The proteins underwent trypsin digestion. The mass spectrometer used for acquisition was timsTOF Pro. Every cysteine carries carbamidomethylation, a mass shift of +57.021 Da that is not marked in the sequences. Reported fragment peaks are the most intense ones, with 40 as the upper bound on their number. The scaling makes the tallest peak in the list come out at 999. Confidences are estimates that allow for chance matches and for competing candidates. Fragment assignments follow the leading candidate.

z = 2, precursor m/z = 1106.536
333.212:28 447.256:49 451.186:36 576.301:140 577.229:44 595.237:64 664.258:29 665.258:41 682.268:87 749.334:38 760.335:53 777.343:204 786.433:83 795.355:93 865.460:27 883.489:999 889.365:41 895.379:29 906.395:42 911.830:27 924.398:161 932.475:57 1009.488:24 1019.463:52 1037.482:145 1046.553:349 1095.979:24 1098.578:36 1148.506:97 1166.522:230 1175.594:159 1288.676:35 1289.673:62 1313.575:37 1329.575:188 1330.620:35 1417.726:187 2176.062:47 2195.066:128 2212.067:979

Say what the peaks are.
333.21 (y3); 447.26 (y4); 576.30 (y5); 786.43 (y7); 883.49 (y8); 1046.55 (y9); 1175.59 (y10); 1288.68 (y11); 1417.73 (y12); 451.19 (b4); 595.24 (b6); 682.27 (b7); 795.36 (b8); 924.40 (b9); 1037.48 (b10); 1166.52 (b11); 1329.58 (b12); 577.23 (b6-18); 664.26 (b7-18); 777.34 (b8-18); 906.40 (b9-18); 1019.46 (b10-18); 1148.51 (b11-18); 1009.49 (a10); 2212.07 (precursor)

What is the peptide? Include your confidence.
DSFTGSSIELEYPPIENSVK
Confidence: near certain, 99%

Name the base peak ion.
m/z 883.489 corresponds to y8, i.e. the last 8 residues (PPIENSVK), charge 1+.

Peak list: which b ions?
b4, b6, b7, b8, b9, b10, b11 and b12.

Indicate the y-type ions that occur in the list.
y3, y4, y5, y7, y8, y9, y10, y11 and y12.

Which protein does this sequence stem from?
Putative tail fiber protein gp53-like C-terminal domain-containing protein (Fjoh_2057, A5FI81), residues 81 to 100.